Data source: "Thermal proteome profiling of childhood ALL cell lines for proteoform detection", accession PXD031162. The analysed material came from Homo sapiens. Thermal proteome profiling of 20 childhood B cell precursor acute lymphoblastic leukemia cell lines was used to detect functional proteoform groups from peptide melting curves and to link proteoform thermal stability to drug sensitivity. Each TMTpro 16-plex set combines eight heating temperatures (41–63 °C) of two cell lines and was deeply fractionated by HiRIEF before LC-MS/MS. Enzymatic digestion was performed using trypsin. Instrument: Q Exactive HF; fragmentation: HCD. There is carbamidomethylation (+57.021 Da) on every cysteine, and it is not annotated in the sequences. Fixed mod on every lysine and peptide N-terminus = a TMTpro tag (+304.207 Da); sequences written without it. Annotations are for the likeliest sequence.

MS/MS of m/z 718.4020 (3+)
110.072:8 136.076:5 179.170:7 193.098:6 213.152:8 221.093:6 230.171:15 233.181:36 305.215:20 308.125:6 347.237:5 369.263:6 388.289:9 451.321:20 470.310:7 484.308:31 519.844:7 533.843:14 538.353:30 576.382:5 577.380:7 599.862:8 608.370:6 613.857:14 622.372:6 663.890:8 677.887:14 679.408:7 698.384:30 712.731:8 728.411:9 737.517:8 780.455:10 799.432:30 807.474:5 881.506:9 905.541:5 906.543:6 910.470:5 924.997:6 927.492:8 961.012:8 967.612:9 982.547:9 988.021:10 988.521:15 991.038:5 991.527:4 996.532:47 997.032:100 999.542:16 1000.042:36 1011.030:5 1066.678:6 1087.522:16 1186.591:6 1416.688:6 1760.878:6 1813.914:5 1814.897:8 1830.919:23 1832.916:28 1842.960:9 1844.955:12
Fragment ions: y1 = 451.321; y2 = 538.353; y3 = 698.384; y4 = 799.432; y5 = 927.492; y6 = 1087.522; y7 = 1186.591; y9 = 1416.688; b1 = 737.517; b1^2+ = 369.263; b3 = 967.612; b3^2+ = 484.308; b4 = 1066.678; b4^2+ = 533.843; b5^2+ = 613.857; b6^2+ = 677.887; b7^2+ = 728.411; y5-NH3 = 910.470; precursor-NH3^3+ = 712.731; intact tag = 305.215
Proposed peptide: KTEVCQTCSK
Match confidence: 0.99
Next best: none close
Mods: only the fixed ones
Formula: C72[13C]21H160N18[15N]6O28S2
Theoretical neutral mass: 2152.1802 Da
Share of listed intensity explained: 34%
Protein match: Pre-mRNA-splicing factor RBM22 (RBM22, Q9NW64)
Protein's organism: Homo sapiens
Order not fixed by the main ion series: T2-E3